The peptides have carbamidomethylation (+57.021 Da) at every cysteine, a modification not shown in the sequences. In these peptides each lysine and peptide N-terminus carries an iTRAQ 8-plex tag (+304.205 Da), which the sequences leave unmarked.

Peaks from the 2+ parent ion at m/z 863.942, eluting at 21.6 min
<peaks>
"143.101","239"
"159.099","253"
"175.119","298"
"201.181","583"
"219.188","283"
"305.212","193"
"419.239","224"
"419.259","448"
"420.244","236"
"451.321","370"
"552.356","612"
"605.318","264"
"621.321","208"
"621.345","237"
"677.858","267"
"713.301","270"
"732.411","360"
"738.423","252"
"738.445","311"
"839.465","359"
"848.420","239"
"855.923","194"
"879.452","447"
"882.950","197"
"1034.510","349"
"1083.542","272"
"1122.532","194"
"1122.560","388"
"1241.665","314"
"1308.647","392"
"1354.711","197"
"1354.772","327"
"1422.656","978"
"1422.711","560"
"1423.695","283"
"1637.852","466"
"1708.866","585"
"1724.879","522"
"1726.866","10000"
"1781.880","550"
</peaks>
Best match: NWNEFGSQVVSR (0.90)
PTMs: only the fixed ones; Elemental formula: C69[13C]7H115N22[15N]O23; Calculated monoisotopic mass: 1725.8741 Da; Share of listed intensity explained: 14%; Bonds covered: 5 of 11; Organism: Arachis hypogaea
Peak labels: y1 at 175.119, y7 at 732.411, y8 at 879.452, y10 at 1122.560, y11 at 1308.647, b1 at 419.259, b4 at 848.420, b6-H2O at 1034.510, b7-NH3 at 1122.532, whole tag at 305.212

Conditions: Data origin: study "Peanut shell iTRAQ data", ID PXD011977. The sample material stems from Arachis hypogaea. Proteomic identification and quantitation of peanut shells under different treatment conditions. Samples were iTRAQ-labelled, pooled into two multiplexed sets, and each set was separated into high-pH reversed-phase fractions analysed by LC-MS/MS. Experimental condition: run type: fraction series; material: shell; extract: high-pH reversed-phase peptide fraction; itraq channels: mixed treatment conditions. Protease: trypsin. Recorded on TripleTOF 5600.